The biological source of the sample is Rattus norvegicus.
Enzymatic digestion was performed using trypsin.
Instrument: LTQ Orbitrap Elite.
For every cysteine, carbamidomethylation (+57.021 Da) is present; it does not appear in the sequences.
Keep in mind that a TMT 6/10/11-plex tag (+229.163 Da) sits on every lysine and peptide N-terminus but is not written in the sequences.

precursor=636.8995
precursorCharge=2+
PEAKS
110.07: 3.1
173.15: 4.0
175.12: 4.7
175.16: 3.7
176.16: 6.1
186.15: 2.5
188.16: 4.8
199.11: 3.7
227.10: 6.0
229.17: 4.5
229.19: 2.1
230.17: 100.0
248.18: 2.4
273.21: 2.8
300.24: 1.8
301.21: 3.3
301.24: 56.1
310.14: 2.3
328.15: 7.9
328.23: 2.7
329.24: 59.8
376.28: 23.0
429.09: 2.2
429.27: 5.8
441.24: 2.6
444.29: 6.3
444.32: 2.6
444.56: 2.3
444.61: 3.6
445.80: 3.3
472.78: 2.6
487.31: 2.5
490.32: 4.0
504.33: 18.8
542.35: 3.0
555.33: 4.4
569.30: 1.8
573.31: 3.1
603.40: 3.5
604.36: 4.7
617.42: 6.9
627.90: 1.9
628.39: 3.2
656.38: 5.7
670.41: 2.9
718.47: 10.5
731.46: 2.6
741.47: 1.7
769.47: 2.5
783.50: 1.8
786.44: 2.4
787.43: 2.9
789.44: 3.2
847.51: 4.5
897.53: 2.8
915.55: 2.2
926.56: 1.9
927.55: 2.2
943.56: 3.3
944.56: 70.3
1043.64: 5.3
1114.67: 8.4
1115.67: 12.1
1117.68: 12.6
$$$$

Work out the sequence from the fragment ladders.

The precursor appears at m/z 636.8995 with charge 2+; its neutral mass is 1271.784 Da.

y ions: C-terminus first, starting mass water plus a proton (19.018):
y1 376.28: +357.26 = K(+229.16)
y2 504.33: +128.05 = Q
y3 617.42: +113.09 = L/I
y4 718.47: +101.05 = T
y5 847.51: +129.04 = E
y6 944.56: +97.05 = P
The last y ion falls 328.23 short of MH+, which corresponds to V with the terminal +229.16

b series from the N-terminal end, starting value H+ (1.007):
b1 329.24: +328.23 = V with the terminal +229.16
b3 555.33: +226.09 = a gap (could be E + P, in either order)
b4 656.38: +101.05 = T
b5 769.47: +113.09 = L/I
b6 897.53: +128.06 = Q
The last b ion falls 357.25 short of MH+ minus water, which corresponds to K(+229.16)

The spectrum is assigned to VPETIQK, calculated mass 1271.785 Da. Note that the steps do not separate L from I.

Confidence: 99%
Peak annotations:
y1 +K	376.28
y2 +Q	504.33
y3 +I	617.42
y4 +T	718.47
y5 +E	847.51
y6 +P	944.56
y6 2+	472.78
b1 +V	329.24
b3 +PE	555.33
b4 +T	656.38
b5 +I	769.47
b6 +Q	897.53
y2-NH3	487.31
y6-H2O	926.56
a1	301.24
a5	741.47
prec-H2O 2+	627.90
prec-NH3 2+	628.39
int. PE-CO	199.11
int. PE	227.10
int. PET-H2O	310.14
int. PET	328.15
int. PETI	441.24
int. PETIQ	569.30
tag ion	230.17